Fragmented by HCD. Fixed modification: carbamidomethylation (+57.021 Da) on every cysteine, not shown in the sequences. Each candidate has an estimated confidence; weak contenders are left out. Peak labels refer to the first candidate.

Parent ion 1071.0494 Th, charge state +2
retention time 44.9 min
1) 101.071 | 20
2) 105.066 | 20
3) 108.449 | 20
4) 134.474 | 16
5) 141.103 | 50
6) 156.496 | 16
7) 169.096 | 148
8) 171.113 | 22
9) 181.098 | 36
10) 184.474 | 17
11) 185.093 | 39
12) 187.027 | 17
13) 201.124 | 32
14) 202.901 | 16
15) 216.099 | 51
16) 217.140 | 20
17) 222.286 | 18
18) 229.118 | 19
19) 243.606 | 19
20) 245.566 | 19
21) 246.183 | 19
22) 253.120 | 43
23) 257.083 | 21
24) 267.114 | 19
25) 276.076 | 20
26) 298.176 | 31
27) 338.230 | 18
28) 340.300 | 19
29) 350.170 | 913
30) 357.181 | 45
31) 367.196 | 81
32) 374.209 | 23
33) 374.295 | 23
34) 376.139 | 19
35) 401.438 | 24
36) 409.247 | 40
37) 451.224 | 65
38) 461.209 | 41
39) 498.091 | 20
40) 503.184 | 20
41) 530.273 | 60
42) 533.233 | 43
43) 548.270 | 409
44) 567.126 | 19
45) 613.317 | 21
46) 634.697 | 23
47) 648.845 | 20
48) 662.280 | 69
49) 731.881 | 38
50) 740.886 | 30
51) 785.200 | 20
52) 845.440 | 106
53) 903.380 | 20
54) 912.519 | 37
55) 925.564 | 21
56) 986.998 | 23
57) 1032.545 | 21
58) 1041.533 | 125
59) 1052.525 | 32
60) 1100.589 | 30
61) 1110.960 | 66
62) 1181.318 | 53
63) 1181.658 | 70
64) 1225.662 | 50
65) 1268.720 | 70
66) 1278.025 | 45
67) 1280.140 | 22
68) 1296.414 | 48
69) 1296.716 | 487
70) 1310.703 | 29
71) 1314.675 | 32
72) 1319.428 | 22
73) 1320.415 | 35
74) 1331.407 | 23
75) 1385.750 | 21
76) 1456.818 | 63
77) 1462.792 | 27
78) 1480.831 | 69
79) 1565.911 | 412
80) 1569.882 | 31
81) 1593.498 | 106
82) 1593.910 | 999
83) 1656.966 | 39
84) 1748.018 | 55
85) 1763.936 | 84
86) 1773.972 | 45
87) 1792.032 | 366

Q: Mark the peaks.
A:
- y2 +AY, 253.12
- y3 +P, 350.17
- y4 +T, 451.22
- y5 +P, 548.27
- y8 +PSI, 845.44
- b2 +DL, 229.12
- b3 +Q, 357.18
- b9, 1041.53
- b11(2+) +PS, 613.32
- b14(2+) +APS, 740.89
- b14-18(2+), 731.88
- a2, 201.12
- int(PSI), 298.18
- int(IPTP), 409.25
- immonium Q, 101.07

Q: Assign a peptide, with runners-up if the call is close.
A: DLQQSIAREPSAPSIPTPAY 98%

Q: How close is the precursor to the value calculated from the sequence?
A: We calculate m/z 1071.0473, so the error is +2.0 ppm.

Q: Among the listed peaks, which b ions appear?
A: b2, b3, b9, b11 and b14.

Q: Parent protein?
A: Programmed cell death 6-interacting protein (PDCD6IP, Q8WUM4), residues 708 to 727.

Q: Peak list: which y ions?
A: y2, y3, y4, y5 and y8.